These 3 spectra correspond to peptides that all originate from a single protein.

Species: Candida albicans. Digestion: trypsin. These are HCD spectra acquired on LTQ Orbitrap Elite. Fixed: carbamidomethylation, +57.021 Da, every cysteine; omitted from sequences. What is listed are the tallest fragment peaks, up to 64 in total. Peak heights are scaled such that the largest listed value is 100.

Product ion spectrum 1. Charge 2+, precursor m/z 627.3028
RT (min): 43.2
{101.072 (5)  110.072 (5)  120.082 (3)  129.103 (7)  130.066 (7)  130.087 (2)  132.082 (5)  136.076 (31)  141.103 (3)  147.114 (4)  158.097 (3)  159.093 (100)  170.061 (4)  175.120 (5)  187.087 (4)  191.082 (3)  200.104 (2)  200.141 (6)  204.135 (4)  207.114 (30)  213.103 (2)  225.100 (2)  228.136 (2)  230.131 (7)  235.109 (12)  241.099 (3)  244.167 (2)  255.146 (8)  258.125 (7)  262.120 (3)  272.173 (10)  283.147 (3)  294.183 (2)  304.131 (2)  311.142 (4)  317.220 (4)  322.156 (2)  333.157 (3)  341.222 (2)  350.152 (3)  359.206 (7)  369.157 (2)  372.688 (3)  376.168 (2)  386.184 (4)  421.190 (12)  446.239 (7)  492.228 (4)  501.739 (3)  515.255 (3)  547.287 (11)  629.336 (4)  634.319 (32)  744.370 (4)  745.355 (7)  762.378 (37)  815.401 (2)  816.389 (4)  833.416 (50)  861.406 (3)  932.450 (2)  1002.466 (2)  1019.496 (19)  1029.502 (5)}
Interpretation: AYWAQSTSSPR
Reliability: almost certain, 99%
Peak identities: 101.072 imm(Q); 136.076 imm(Y); 159.093 imm(W); 175.120 y1; 200.104 internal-AQ; 207.114 a2; 230.131 internal-WA-CO; 235.109 b2; 255.146 y2-NH3; 258.125 internal-WA; 272.173 y2; 322.156 internal-YW-CO; 350.152 internal-YW; 359.206 y3; 372.688 y7-H2O 2+; 386.184 internal-WAQ; 421.190 b3; 446.239 y4; 492.228 b4; 501.739 y9-NH3 2+; 547.287 y5; 634.319 y6; 744.370 y7-H2O; 745.355 y7-NH3; 762.378 y7; 815.401 y8-H2O; 816.389 y8-NH3; 833.416 y8; 1002.466 y9-NH3; 1019.496 y9

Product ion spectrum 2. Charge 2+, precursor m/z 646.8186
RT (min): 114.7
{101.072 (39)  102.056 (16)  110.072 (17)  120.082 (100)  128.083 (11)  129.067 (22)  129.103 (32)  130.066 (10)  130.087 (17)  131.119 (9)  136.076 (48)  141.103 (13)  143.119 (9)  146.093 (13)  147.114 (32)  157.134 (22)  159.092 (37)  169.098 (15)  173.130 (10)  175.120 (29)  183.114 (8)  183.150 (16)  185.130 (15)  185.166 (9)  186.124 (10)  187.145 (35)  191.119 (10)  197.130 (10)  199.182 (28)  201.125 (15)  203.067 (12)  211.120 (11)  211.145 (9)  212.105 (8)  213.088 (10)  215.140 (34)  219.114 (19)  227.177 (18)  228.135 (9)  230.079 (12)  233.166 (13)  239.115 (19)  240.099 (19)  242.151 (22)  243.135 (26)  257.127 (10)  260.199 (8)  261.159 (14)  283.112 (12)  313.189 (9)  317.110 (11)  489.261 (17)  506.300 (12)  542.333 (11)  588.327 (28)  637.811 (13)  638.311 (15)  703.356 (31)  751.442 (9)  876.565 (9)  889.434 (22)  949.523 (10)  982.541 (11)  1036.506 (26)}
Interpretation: QQFWDVWQR
Reliability: almost certain, 99%
Peak identities: 101.072 a1; 120.082 imm(F); 159.092 imm(W); 175.120 y1; 239.115 b2-H2O; 240.099 b2-NH3; 257.127 b2; 489.261 y3; 588.327 y4; 637.811 prec-H2O 2+; 638.311 prec-NH3 2+; 703.356 y5; 889.434 y6; 1036.506 y7

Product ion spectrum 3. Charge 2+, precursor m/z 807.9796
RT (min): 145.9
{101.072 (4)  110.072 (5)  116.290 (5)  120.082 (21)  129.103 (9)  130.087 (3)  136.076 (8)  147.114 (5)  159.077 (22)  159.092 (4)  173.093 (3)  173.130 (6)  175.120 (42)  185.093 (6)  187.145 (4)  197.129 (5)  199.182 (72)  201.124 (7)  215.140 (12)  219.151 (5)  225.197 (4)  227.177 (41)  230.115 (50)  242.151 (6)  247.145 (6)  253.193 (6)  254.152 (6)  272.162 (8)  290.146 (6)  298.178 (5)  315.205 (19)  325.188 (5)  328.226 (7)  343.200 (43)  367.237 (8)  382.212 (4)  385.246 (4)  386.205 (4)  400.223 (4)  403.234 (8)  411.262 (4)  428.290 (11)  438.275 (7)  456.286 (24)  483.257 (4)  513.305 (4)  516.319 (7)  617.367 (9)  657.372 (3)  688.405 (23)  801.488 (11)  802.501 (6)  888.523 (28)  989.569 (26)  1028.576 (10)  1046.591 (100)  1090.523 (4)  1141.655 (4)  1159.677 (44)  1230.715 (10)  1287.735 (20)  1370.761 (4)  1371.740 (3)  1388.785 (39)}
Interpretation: IITGALGTSIATILDR
Reliability: almost certain, 99%
Peak identities: 159.077 internal-TG; 173.093 internal-AT; 173.130 internal-SI-CO; 175.120 y1; 187.145 internal-IT-CO; 197.129 internal-IT-H2O; 199.182 a2; 201.124 internal-SI; 215.140 internal-IT; 227.177 b2; 230.115 internal-TGA; 242.151 internal-GAL; 254.152 internal-ITG-H2O; 272.162 internal-ITG; 290.146 y2; 328.226 b3; 343.200 internal-ITGA; 367.237 b4-H2O; 385.246 b4; 386.205 y3-NH3; 403.234 y3; 428.290 a5; 438.275 b5-H2O; 456.286 b5; 516.319 y4; 617.367 y5; 688.405 y6; 801.488 y7; 888.523 y8; 989.569 y9; 1028.576 y10-H2O; 1046.591 y10; 1141.655 y11-H2O; 1159.677 y11; 1230.715 y12; 1287.735 y13; 1370.761 y14-H2O; 1388.785 y14

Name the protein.
Uncharacterized protein (CAALFM_C102650WA, A0A1D8PCU5).

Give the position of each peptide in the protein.
IITGALGTSIATILDR (130-145), AYWAQSTSSPR (146-156), QQFWDVWQR (173-181).

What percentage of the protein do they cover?
36 of the 200 residues, or 18%.